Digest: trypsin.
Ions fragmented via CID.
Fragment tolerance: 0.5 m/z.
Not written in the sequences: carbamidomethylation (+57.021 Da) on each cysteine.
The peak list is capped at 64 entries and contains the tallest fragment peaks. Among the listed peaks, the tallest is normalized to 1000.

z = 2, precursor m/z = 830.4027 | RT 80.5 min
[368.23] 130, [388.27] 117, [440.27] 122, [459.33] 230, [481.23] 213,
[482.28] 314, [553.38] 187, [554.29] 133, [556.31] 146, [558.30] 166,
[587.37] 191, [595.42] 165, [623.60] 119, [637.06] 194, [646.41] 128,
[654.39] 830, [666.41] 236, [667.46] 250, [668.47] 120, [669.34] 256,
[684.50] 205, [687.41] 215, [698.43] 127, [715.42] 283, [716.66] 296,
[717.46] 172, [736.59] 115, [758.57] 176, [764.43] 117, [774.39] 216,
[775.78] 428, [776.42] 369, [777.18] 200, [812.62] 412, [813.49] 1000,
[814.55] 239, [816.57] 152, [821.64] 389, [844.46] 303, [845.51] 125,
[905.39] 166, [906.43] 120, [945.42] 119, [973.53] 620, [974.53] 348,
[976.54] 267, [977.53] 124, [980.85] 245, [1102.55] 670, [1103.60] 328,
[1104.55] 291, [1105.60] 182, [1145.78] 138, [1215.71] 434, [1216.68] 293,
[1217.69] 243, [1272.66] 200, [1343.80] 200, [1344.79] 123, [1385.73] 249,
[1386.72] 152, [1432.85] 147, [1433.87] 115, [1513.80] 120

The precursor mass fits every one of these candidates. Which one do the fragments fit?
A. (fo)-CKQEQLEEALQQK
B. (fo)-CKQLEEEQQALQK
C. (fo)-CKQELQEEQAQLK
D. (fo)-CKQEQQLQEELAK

B

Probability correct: 90%
Fragment ions: 388.27 (y3); 459.33 (y4); 587.37 (y5); 715.42 (y6); 844.46 (y7); 973.53 (y8); 1102.55 (y9); 1215.71 (y10); 1343.80 (y11); 736.59 (y12(2+)); 558.30 (b4); 687.41 (b5); 945.42 (b7); 1272.66 (b10); 1385.73 (b11); 1513.80 (b12); 698.43 (y6-NH3); 669.34 (b5-H2O); 821.64 (p-H2O(2+)); 845.51 (y7 isotope); 974.53 (y8 isotope); 1103.60 (y9 isotope); 1216.68 (y10 isotope); 1344.79 (y11 isotope); 1386.72 (b11 isotope)